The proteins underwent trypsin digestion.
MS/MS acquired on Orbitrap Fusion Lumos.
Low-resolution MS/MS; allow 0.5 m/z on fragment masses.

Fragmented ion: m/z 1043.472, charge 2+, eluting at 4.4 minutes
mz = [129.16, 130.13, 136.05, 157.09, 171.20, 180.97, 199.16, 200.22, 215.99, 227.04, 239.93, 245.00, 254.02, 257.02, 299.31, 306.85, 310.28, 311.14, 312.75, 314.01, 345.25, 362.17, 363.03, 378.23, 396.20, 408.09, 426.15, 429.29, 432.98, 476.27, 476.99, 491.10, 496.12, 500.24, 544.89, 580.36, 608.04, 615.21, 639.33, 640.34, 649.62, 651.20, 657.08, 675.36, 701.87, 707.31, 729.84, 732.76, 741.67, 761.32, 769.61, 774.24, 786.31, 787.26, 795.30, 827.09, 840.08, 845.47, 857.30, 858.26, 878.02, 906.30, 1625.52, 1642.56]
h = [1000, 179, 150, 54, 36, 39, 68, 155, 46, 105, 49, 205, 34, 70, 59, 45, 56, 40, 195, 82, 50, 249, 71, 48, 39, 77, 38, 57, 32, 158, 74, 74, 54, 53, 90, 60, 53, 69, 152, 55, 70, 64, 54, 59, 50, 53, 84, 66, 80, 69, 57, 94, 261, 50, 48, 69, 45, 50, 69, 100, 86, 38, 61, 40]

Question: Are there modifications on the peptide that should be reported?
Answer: No modification to report.

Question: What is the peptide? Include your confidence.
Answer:
- EDAKPSKDNEDAFYNSQK [99%]

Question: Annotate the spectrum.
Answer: y1-H2O+ 129.16 | imm(Y) 136.05 | b2-H2O+ 227.04 | b2+ 245.00 | y3+ 362.17 | y3+ iso1 363.03 | b4-H2O+ 426.15 | y4+ 476.27 | b11++ 615.21 | y5+ 639.33 | y5+ iso1 640.34 | y12++ 729.84 | y6+ 786.31 | y6+ iso1 787.26 | y7+ 857.30 | y14+ 1642.56